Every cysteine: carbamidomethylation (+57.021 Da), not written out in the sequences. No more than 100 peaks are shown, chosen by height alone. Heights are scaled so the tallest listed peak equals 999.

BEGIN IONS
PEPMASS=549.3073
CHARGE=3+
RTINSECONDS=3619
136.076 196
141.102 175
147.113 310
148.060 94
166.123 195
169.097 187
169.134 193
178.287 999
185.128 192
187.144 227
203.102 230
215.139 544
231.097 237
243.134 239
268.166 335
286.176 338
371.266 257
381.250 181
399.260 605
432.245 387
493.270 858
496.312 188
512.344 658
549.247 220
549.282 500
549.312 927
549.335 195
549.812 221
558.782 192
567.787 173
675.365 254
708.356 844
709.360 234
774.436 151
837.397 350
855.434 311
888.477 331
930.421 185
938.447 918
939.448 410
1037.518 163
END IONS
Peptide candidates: {"ITAILPVTEFEEGVK": 0.99}
Modifications: none | Calculated monoisotopic mass: 1644.8974 Da | Mass error: +1.6 ppm | Share of listed intensity explained: 54% | Bonds covered: 10 of 14 | Source protein: DNA gyrase subunit A (gyrA, P0AES4) | Protein positions: 631-645 | Neutral mass: 1644.900 Da | Stretches of unproven order: I1-T2, F10-E11, E12-V14
What each peak is:
147.113	y1
185.128	int. AI
187.144	a2
203.102	int. TE-CO
215.139	b2
231.097	int. TE
268.166	b3-H2O
286.176	b3
371.266	a4
381.250	b4-H2O
399.260	b4
432.245	y4
512.344	b5
558.782	y10-H2O++
567.787	y10++
708.356	y6
709.360	y6 iso1
837.397	y7
938.447	y8
939.448	y8 iso1
1037.518	y9

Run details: The sample comes from Escherichia coli. The protein sample was treated with trypsin for digestion. MS instrument: Orbitrap Fusion Lumos.